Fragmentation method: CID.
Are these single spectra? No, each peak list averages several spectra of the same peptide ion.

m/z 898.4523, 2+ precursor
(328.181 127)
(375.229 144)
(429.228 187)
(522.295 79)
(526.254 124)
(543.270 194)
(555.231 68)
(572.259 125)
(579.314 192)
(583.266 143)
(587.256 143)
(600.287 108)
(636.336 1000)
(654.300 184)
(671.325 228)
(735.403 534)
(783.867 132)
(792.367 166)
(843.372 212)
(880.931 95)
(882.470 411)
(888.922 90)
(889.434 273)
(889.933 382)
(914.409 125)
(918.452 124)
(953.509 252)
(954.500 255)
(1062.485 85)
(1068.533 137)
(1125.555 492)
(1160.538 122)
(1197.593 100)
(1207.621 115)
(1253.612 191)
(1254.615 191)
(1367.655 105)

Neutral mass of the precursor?
1794.890 Da, which is the difference m/z − 1.00728 multiplied by 2.

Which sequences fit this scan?
LVDTNGAGDAFVGGFLSR (0.99)

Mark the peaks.
328.181 [b3]; 375.229 [y3]; 429.228 [b4]; 522.295 [y4]; 543.270 [b5]; 579.314 [y5]; 583.266 [b6-NH3]; 600.287 [b6]; 636.336 [y6]; 654.300 [b7-NH3]; 671.325 [b7]; 735.403 [y7]; 792.367 [y16++]; 843.372 [b9]; 882.470 [y8]; 889.434 [prec-H2O++]; 889.933 [prec-NH3++]; 914.409 [b10]; 953.509 [y9]; 954.500 [y9 isotope]; 1068.533 [y10]; 1125.555 [y11]; 1160.538 [b12]; 1253.612 [y13]; 1254.615 [y13 isotope]; 1367.655 [y14]

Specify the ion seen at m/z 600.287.
The m/z 600.287 peak is b6, meaning the first 6 residues (LVDTNG), charge 1+.